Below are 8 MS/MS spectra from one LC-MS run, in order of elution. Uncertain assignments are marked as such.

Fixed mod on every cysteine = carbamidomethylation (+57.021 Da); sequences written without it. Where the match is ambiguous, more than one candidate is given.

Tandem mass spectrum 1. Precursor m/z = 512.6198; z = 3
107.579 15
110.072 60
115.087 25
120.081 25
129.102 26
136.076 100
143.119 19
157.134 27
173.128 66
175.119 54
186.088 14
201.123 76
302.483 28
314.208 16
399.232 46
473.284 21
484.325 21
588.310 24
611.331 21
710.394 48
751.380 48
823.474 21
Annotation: y1 +R (175.119); y4 +LAN (473.284); y5 +D (588.310); y6 +Y (751.380); b2^2+ +KK (129.102); Imm-Y (136.076)
Best hit: KKLM[+15.9949]PAVYDLANR via the M+1 peak (90%)
Calculated mass: 1533.8337 Da

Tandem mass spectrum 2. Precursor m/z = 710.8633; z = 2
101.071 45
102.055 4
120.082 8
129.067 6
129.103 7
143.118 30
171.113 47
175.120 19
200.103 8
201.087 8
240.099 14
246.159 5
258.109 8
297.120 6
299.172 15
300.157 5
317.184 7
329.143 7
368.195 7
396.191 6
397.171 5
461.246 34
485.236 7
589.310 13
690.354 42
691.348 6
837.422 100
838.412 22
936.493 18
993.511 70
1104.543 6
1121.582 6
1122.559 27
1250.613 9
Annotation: y1 +R (175.120); y2 +A (246.159); y5 +GSA (461.246); y6 +Q (589.310); y7 +T (690.354); y8 +F (837.422); y9 +V (936.493); y10 +G (993.511); y11 +Q[+0.9840] (1122.559); y12 +Q (1250.613); b2 +VA (171.113); b3 +Q (299.172); b5 +Q[+0.9840]G (485.236); b11 (1104.543); a2 (143.118); int(AQ) (200.103); int(QQ[+0.9840]) (258.109); Imm-Q (101.071); Imm-F (120.082)
Best hit: VAQQ[+0.9840]GVFTQGSAAR (90%); alternatively VAQ[+0.9840]QGVFTQGSAAR (10%)
Calculated mass: 1419.7106 Da | Error: +1.0 ppm

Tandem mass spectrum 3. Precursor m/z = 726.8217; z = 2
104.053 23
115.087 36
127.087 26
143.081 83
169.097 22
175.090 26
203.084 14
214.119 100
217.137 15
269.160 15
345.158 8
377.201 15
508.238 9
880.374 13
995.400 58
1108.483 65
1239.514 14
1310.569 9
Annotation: y3 +TEK (377.201); y4 +M (508.238); y7 +DQ[+0.9840]Q (880.374); y8 +D (995.400); y9 +L (1108.483); y10 +M (1239.514); y11 +A (1310.569); b2 +AA (143.081); b3 +A (214.119); b4 +M (345.158); a2 (115.087); int(AM-CO) (175.090); int(AM) (203.084); Imm-M (104.053)
Best hit: AAAMLDDQ[+0.9840]QMTEK (50%); alternatively AAAMLDDQQ[+0.9840]MTEK (45%)

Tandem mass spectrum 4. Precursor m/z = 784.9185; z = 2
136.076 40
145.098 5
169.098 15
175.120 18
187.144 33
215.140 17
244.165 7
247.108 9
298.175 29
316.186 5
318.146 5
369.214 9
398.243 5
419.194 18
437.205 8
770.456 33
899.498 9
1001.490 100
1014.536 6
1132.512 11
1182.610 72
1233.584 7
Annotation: y1 +R (175.120); y8 (770.456); y9 +Q[+0.9840] (899.498); y10 +D (1014.536); y12 +PA (1182.610); b2 +TL (215.140); b3 +T (316.186); b3-H2O (298.175); b4-H2O (369.214); a2 (187.144); int(AP) (169.098)
Best hit: TLTAPADQ[+0.9840]PATAVVGR (90%)
Calculated mass: 1567.8206 Da | Error: +1.2 ppm

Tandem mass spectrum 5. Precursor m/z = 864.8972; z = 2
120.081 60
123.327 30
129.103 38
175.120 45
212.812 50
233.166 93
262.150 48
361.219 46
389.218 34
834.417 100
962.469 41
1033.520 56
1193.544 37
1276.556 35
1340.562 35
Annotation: y1 +R (175.120); y2 +S (262.150); y3 +V (361.219); y7 (834.417); y8 +Q (962.469); y9 +A (1033.520); y10 +C (1193.544); y11 +M[+15.9949] (1340.562); b3 +FLQ (389.218); a2 (233.166); Imm-F (120.081)
Best hit: FLQM[+15.9949]CAQDNMIVSR (99%)
Calculated mass: 1727.7793 Da | Error: +0.3 ppm

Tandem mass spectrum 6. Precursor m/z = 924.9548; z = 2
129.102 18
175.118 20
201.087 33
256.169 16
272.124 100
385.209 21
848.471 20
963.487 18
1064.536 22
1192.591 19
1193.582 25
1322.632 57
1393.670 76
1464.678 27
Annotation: y1 +R (175.118); y12 (1192.591); b2 +AE (201.087); b3 +A (272.124); b4 +L (385.209)
Best hit: AEALAAEETDAGSVLSSAR via the M+1 peak (90%)
Calculated mass: 1846.8908 Da

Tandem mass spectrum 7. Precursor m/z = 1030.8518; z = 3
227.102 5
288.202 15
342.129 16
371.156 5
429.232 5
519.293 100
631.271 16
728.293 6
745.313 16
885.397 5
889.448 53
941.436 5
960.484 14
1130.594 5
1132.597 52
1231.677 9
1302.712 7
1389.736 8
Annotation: y9 (1132.597); y10 +V (1231.677); y11 +A (1302.712); y12 +S (1389.736); b2 +PE (227.102); b3 +D (342.129); b6 +FAA (631.271); b7 +N (745.313); b9 +PV (941.436); b7-NH3 (728.293)
Best hit: PEDFAANPVGSGPYSLVSAVPEDKLVFER (90%)
Calculated mass: 3089.5346 Da | Error: -0.3 ppm | Peptide ends: one end was not made by the enzyme

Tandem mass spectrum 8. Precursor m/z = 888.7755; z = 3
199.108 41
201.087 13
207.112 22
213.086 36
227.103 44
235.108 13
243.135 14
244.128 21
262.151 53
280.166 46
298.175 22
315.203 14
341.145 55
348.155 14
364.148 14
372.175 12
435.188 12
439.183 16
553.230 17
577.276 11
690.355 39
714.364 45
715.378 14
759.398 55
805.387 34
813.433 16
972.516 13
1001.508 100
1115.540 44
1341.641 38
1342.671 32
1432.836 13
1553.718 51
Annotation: y2 +SR (262.151); y4 +WE (577.276); y5 +L (690.355); y6 +D (805.387); y8 +PV (1001.508); y9 +N (1115.540); y11 +PE (1341.641); y13 +PD (1553.718); b3 +VSG (244.128); b7 (714.364); b8 +V (813.433); int(PT) (199.108); int(PD) (213.086); int(PE) (227.103); int(LE) (243.135); int(VPT-H2O) (280.166); int(VPT) (298.175); int(PEN) (341.145); int(LEE) (372.175); int(PDPE) (439.183)
Best hit: VSGVLEEVPTVPDPENPVDLWESR via the M+1 peak (90%)
Calculated mass: 2662.3126 Da

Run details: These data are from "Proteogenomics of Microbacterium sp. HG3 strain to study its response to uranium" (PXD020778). The analysed material came from Microbacterium sp. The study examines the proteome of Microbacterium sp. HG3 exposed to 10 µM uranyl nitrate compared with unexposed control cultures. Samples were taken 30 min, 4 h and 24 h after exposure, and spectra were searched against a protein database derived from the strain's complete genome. Recorded for this sample: strain: HG3. Peptides were generated by digestion with trypsin. For these measurements the instrument was Q Exactive HF.